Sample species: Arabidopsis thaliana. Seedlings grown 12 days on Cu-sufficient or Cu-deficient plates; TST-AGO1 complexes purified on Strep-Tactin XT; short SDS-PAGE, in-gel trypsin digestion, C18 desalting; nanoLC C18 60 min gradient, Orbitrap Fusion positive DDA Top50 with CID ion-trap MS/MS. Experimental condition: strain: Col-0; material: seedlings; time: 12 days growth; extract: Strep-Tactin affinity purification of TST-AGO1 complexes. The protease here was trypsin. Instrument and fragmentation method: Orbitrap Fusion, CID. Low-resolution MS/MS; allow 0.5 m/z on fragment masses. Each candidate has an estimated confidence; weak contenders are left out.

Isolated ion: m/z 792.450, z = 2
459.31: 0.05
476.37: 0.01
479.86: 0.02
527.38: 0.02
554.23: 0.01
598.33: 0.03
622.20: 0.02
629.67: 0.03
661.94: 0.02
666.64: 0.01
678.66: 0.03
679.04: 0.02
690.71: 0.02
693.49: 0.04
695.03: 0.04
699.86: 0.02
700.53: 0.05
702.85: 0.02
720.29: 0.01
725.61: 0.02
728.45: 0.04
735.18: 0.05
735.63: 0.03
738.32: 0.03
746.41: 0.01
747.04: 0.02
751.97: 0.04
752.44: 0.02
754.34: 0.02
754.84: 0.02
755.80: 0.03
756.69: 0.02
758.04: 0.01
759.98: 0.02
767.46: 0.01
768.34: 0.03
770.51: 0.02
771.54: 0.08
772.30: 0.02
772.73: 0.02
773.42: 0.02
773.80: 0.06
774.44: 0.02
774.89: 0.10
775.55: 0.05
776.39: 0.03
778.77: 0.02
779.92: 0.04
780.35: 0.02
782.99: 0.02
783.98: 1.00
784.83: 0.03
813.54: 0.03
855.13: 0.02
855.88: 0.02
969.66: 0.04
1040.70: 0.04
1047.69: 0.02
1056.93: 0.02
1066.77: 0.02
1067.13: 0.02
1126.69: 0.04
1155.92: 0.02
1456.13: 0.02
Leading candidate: QATKDAGVIAGLNVAR - 99%
Modifications: none
Formula: C67H118N22O22
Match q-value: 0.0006
Precursor neutral mass: 1582.885 Da
Residues whose order the peaks leave open: A2-D5, G7-V8, A10-L12, N13-R16
Ions assigned: b8 (771.54), y7 (700.53), y4 (459.31), y11 (1040.70), y15(2+) (728.45), y10 (969.66), b6-NH3 (598.33), y8 (813.54), b5-NH3 (527.38)